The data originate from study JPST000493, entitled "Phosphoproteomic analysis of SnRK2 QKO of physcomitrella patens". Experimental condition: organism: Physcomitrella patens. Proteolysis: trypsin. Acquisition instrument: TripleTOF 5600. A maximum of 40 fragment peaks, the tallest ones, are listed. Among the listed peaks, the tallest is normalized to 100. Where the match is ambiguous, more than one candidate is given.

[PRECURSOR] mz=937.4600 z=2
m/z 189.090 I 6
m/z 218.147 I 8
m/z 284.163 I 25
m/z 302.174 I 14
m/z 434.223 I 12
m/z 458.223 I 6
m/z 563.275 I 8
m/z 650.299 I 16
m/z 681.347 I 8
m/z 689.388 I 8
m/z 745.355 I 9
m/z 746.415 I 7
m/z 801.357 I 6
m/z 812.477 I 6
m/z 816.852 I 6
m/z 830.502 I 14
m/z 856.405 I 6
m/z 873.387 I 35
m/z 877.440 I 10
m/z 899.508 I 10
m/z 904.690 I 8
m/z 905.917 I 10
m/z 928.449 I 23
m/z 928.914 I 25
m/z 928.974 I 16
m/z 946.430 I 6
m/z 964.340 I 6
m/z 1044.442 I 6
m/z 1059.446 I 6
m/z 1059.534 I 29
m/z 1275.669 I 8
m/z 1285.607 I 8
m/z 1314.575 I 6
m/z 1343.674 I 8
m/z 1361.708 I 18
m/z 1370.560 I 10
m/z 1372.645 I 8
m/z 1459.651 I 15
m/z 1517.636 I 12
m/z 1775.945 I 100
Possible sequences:
1. TSLISSKLS(ph)NLSEESAK: 98%
PTMs: phosphorylation on S9
Molecular formula: C75H133N20O33P
Monoisotopic mass: 1872.9082 Da
Precursor mass error: -1.4 ppm
Observed mass: 1872.905 Da
Matched peaks:
m/z 189.090: b_2
m/z 218.147: y_2
m/z 284.163: b_3-H2O
m/z 302.174: b_3
m/z 434.223: y_4
m/z 563.275: y_5
m/z 650.299: y_6
m/z 681.347: y_13-H3PO4 2+
m/z 812.477: b_8-H2O
m/z 830.502: b_8
m/z 877.440: y_8
m/z 899.508: b_9-H3PO4
m/z 928.449: p-H2O 2+
m/z 946.430: y_9-H3PO4
m/z 1044.442: y_9
m/z 1059.534: y_10-H3PO4
m/z 1285.607: y_11
m/z 1361.708: y_13-H3PO4
m/z 1372.645: y_12
m/z 1459.651: y_13